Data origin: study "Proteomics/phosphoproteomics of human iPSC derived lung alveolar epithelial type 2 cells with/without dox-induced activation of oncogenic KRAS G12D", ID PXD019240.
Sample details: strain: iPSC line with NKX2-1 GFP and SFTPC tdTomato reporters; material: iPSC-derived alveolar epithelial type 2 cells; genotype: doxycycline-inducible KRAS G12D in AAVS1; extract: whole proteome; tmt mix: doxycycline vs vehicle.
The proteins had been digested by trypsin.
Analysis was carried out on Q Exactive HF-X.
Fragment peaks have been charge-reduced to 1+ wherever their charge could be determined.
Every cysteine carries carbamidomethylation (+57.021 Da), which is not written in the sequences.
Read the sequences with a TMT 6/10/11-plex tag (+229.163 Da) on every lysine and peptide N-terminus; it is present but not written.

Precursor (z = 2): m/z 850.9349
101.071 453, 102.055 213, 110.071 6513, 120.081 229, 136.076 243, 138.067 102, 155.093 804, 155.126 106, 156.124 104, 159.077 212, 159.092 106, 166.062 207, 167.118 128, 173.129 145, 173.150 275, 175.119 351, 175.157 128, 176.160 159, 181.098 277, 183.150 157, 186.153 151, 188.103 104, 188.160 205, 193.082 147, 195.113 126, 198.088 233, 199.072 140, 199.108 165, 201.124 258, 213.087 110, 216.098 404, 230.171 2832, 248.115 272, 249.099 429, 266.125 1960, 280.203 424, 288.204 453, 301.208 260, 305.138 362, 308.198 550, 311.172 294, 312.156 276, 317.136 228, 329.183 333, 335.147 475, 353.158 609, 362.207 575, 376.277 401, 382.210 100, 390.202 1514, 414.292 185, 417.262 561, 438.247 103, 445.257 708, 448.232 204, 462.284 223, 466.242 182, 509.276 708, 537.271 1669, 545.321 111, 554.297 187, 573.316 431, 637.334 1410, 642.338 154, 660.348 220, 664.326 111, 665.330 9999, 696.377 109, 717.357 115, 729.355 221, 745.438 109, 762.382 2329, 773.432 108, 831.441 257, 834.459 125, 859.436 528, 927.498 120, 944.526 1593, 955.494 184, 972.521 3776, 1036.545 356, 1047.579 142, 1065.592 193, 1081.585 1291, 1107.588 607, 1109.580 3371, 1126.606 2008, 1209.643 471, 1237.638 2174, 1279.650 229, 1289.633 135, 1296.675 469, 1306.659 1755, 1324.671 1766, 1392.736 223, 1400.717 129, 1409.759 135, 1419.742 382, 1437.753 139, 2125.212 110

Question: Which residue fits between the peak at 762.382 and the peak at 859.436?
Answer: The gap comes to 97.054. The residue that fits is proline (P), residue mass 97.053.

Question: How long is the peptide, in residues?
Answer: The peptide is 13 residues long.

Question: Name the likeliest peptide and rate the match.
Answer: {"CFQPPIHQSLASS": "near certain, 99%"}

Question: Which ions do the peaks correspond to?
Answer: 101.071 is imm Q, 110.071 is imm H, 120.081 is imm F, 159.077 is int AS, 167.118 is int PP-CO, 173.129 is int SL-CO, 188.103 is int QS-CO, 193.082 is y2+, 195.113 is int PP, 198.088 is int QS-H2O, 201.124 is int SL, 216.098 is int QS, 230.171 is whole tag, 266.125 is int HQ, 308.198 is int PPI, 311.172 is int QSL-H2O, 329.183 is int QSL, 335.147 is int HQS-H2O, 353.158 is int HQS, 362.207 is a1+, 390.202 is b1+, 445.257 is int PPIH, 466.242 is int IHQS, 509.276 is a2+, 537.271 is b2+, 573.316 is int PPIHQ, 637.334 is a3+, 660.348 is int PPIHQS, 665.330 is b3+, 729.355 is y7+, 762.382 is b4+, 831.441 is a5+, 859.436 is b5+, 944.526 is a6+, 955.494 is b6-NH3+, 972.521 is b6+, 1036.545 is y10+, 1081.585 is a7+, 1109.580 is b7+, 1209.643 is a8+, 1237.638 is b8+, 1296.675 is a9+, 1306.659 is b9-H2O+, 1324.671 is b9+, 1409.759 is a10+, 1419.742 is b10-H2O+, 1437.753 is b10+

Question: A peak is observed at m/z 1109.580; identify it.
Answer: Assignment for m/z 1109.580: b7+, i.e. the first 7 residues (CFQPPIH), charge 1+.

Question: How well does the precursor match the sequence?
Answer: The error is -0.1 ppm, given a calculated m/z of 850.9350.

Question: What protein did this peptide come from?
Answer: Cytoplasmic FMR1-interacting protein 1 (CYFIP1, Q7L576), residues 1241 to 1253.

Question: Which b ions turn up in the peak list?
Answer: b1, b2, b3, b4, b5, b6, b7, b8, b9 and b10.